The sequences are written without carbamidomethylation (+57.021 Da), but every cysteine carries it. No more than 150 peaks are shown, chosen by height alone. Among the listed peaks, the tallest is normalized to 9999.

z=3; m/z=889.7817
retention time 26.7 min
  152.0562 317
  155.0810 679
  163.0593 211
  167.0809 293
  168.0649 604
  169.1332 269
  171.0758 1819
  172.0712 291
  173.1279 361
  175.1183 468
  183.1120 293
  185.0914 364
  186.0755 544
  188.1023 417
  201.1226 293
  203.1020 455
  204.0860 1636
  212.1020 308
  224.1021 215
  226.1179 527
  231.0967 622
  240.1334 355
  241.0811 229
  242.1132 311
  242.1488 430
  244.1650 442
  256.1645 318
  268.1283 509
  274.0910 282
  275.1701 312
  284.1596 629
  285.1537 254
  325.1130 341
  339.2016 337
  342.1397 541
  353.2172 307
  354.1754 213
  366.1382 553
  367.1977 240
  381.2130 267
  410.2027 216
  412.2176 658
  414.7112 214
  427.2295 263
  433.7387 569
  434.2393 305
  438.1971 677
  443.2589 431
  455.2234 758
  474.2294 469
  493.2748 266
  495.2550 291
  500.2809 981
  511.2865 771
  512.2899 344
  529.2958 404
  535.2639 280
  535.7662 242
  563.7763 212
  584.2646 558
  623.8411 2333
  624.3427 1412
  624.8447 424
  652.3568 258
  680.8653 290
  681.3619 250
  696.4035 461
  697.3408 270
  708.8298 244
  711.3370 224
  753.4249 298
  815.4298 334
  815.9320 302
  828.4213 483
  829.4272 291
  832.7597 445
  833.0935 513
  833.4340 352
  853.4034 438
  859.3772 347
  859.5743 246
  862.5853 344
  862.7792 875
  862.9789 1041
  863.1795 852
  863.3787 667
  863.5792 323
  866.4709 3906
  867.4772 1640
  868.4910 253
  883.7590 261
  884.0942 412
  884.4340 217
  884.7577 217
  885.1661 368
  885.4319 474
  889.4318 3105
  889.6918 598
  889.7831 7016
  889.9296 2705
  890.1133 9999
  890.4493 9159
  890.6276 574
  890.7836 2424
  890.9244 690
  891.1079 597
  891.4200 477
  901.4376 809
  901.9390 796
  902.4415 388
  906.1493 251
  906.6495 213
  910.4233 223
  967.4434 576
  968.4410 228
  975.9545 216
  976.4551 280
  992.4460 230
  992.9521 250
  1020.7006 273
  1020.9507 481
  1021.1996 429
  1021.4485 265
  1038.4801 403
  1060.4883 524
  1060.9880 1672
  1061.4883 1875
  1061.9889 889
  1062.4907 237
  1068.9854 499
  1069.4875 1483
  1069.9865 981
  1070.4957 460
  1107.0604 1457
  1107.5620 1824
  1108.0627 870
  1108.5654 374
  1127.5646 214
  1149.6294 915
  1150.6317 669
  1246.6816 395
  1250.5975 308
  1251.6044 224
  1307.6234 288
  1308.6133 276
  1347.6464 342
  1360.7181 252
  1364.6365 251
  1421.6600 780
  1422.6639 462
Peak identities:
m/z 172.0712: b2
m/z 201.1226: y2-NH3
m/z 212.1020: internal GGP
m/z 226.1179: internal GPA
m/z 268.1283: internal GPP[+15.9949]
m/z 275.1701: y3
m/z 284.1596: internal P[+15.9949]GL
m/z 325.1130: b4-NH3
m/z 342.1397: b4
m/z 367.1977: internal P[+15.9949]GPV
m/z 381.2130: internal PP[+15.9949]GL
m/z 412.2176: internal P[+15.9949]GP[+15.9949]K
m/z 427.2295: a5
m/z 433.7387: y10++
m/z 434.2393: y10++ M+1
m/z 438.1971: b5-NH3
m/z 443.2589: y5
m/z 455.2234: b5
m/z 500.2809: y6
m/z 584.2646: internal P[+15.9949]GP[+15.9949]KGD
m/z 623.8411: y14++
m/z 624.3427: y14++ M+1
m/z 624.8447: y14++ M+2
m/z 652.3568: y15++
m/z 680.8653: y16++
m/z 681.3619: y16++ M+1
m/z 696.4035: y8
m/z 711.3370: b16++
m/z 753.4249: y9
m/z 815.4298: y19++
m/z 815.9320: y19++ M+1
m/z 832.7597: y28+++
m/z 833.0935: y28+++ M+1
m/z 833.4340: y28+++ M+2
m/z 866.4709: y10
m/z 867.4772: y10 M+1
m/z 889.7831: prec+++
m/z 890.1133: prec+++ M+1
m/z 890.4493: prec+++ M+2
m/z 890.7836: prec+++ M+3
m/z 901.4376: b20++
m/z 901.9390: b20++ M+1
m/z 902.4415: b20++ M+2
m/z 1038.4801: b11
m/z 1107.0604: y25++
m/z 1107.5620: y25++ M+1
m/z 1108.0627: y25++ M+2
m/z 1108.5654: y25++ M+3
m/z 1149.6294: y13
m/z 1150.6317: y13 M+1
m/z 1246.6816: y14
m/z 1307.6234: b14
m/z 1360.7181: y16
m/z 1364.6365: b15
m/z 1421.6600: b16
m/z 1422.6639: b16 M+1
Match: GNP[+15.9949]GLP[+15.9949]GP[+15.9949]KGDP[+15.9949]GVGGPP[+15.9949]GLP[+15.9949]GPVGPAGAK
How sure: 0.40
Close rivals: none of these, probability 0.60
Precursor neutral mass: 2666.323 Da

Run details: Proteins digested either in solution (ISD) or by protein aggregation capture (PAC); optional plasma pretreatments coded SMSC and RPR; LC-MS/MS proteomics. The protease used was trypsin. How were the ions fragmented? By HCD.